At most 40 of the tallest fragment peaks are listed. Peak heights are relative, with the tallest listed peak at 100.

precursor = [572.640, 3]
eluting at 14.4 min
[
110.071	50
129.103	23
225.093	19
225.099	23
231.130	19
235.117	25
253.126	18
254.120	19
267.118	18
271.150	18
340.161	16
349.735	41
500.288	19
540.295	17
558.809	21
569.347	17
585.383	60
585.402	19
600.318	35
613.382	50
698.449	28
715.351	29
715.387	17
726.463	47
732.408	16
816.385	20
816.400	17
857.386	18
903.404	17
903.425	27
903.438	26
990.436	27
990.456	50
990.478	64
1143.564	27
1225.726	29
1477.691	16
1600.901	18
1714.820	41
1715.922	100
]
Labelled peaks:
| m/z | ion |
|---|---|
| 253.126 | y2 |
| 340.161 | y3 |
| 600.318 | y5 |
| 715.351 | y6 |
| 816.385 | y7 |
| 903.425 | y8 |
| 990.456 | y9 |
| 271.150 | b2 |
| 500.288 | b4 |
| 613.382 | b5 |
| 726.463 | b6 |
| 558.809 | b10²⁺ |
| 732.408 | b13²⁺ |
| 1600.901 | b14 |
| 235.117 | y2-H2O |
| 254.120 | b2-NH3 |
| 585.383 | a5 |
| 1715.922 | prec |
| 110.071 | Imm-H |
Proposed peptide: NRKTLISSTDFLSHP
Match probability: 99%
Alternatives: -
Calculated mass: 1714.9002 Da; Matched intensity: 55%; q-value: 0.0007; Order taken from the database: N1-R2, K3-T4, F11-L12

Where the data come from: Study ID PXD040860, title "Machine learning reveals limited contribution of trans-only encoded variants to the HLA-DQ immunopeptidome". Sample origin: Homo sapiens. Conditions of this sample: run type: fraction series; strain: IHW09060; material: HLA-homozygous B lymphoblastoid cells; medium: RPMI with 15% fetal bovine serum and sodium pyruvate; extract: HLA-DQ-bound peptides (SPVL3 antibody affinity eluate); fraction: RP-HPLC fraction 21. The peptides were measured without protease digestion. MS instrument: TripleTOF 5600.